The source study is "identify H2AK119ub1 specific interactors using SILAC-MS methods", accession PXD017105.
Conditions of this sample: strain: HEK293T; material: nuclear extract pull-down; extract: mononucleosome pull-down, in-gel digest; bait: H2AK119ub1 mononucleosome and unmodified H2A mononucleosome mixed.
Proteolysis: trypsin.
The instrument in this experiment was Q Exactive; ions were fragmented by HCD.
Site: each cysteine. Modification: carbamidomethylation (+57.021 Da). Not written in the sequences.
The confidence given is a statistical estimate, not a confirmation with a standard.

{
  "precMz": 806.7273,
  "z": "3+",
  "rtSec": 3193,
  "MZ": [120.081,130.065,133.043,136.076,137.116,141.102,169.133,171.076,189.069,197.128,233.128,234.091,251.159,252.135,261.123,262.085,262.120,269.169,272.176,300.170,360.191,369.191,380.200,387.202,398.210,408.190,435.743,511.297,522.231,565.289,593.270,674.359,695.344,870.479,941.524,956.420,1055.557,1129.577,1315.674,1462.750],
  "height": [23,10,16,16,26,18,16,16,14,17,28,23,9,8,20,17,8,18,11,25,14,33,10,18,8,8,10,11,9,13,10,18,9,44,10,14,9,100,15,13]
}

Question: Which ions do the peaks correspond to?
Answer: 269.169 (y2); 398.210 (y3); 511.297 (y4); 674.359 (y5); 870.479 (y7); 435.743 (y7++); 941.524 (y8); 1055.557 (y9); 1462.750 (y12); 1129.577 (y19++); 262.085 (b2); 956.420 (b8); 137.116 (y1-H2O); 251.159 (y2-H2O); 380.200 (y3-H2O); 133.043 (a1); 234.091 (a2); 169.133 (int. VP-CO); 197.128 (int. VP); 233.128 (int. PY-CO); 261.123 (int. PY); 262.120 (int. FN); 360.191 (int. VPY); 408.190 (int. PYF); 522.231 (int. PYFN); 593.270 (int. PYFNA); 120.081 (imm. F); 136.076 (imm. Y)

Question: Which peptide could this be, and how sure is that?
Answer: CTTDENK[Label:13C(6)15N(2)]VPYFNAPVYLENK[Label:13C(6)15N(2)], confident, 99%

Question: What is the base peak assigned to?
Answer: Assignment for m/z 1129.577: y19++, i.e. the last 19 residues (TTDENKVPYFNAPVYLENK), charge 2+.